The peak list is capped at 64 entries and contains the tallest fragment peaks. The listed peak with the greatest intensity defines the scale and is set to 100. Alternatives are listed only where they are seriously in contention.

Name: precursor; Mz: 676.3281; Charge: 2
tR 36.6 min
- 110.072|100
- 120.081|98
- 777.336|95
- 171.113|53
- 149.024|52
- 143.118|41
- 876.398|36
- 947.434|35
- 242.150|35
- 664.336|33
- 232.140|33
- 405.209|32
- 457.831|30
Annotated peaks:
ion	m/z
y2	232.140
y7	777.336
y8	876.398
y9	947.434
b2	171.113
b3	242.150
b4	405.209
a2	143.118
First choice: VAAYAVVTDDDGR
Estimated confidence: 0.99
Mods: none
Chemical formula: C57H90N16O22
Theoretical neutral mass: 1350.6416 Da
Error: +0.1 ppm
Share of listed intensity explained: 54%
Cleavages seen: 6 of 12

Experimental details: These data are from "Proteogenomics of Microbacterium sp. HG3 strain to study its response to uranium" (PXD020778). Biological source: Microbacterium sp. Conditions of this sample: strain: HG3. The protease here was trypsin. Data were collected on Q Exactive HF.